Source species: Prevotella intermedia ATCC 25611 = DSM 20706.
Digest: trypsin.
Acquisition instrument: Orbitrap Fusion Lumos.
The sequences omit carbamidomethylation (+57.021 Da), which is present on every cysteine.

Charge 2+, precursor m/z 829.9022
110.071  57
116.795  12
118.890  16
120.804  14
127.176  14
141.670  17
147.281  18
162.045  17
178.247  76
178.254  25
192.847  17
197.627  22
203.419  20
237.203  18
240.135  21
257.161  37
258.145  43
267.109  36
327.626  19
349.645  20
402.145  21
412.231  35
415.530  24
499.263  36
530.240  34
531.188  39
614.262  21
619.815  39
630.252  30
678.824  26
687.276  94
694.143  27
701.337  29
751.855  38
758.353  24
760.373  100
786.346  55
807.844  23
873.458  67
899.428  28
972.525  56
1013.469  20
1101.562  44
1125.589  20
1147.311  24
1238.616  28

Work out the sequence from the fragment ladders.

The precursor is at m/z 829.9022, its charge is 2+, and its neutral mass is 1657.790 Da.

Starting from water plus a proton (19.018), the y series reads from the C-terminus:
y ion 412.231: +393.213 = an unresolved gap
y ion 499.263: +87.032 = S
y ion 760.373: +261.110 = possibly F + N
y ion 873.458: +113.085 = L/I
y ion 972.525: +99.067 = V
y ion 1101.562: +129.037 = E
y ion 1238.616: +137.054 = H
MH+ minus the last y ion: 420.18 = an unresolved gap

b ladder as read from the N-terminus, with a proton (1.007) as the base:
b ion 258.145: +257.138 = possibly E + K, or R + T
b ion 687.276: +429.131 = an unresolved gap
b ion 786.346: +99.070 = V
b ion 899.428: +113.082 = L/I
b ion 1013.469: +114.041 = a gap consistent with N, or G + G

Joining the ladders at b 258.145 and y 1238.616: 163.04 = M(+31.99)
Joining the ladders at b 1013.469 and y 499.263: 147.07 = F

Result: [257.138 Da]M[Dioxidation]HEVL[114.041 Da]FS[393.213 Da], incomplete where a mass is shown. L is written for L/I.

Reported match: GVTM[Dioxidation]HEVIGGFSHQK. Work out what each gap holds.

GVT accounts for the 257.138 gap (calc. 257.138).
GG accounts for the 114.041 gap (calc. 114.043).
HQK accounts for the 393.213 gap (calc. 393.212).
Calculated mass 1657.788 Da; observed 1657.790 Da.

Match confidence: probable
Marked peaks:
Imm-H: 110.071
b3-H2O: 240.135
y2-H2O: 257.161
b3: 258.145
int HE: 267.109
int TM[Dioxidation]H: 402.145
y3: 412.231
y4: 499.263
int TM[Dioxidation]HE: 531.188
y11++: 619.815
b6: 687.276
y12++: 701.337
y13++: 751.855
a7: 758.353
y7: 760.373
b7: 786.346
y8: 873.458
b8: 899.428
y9: 972.525
b10: 1013.469
y10: 1101.562
y11: 1238.616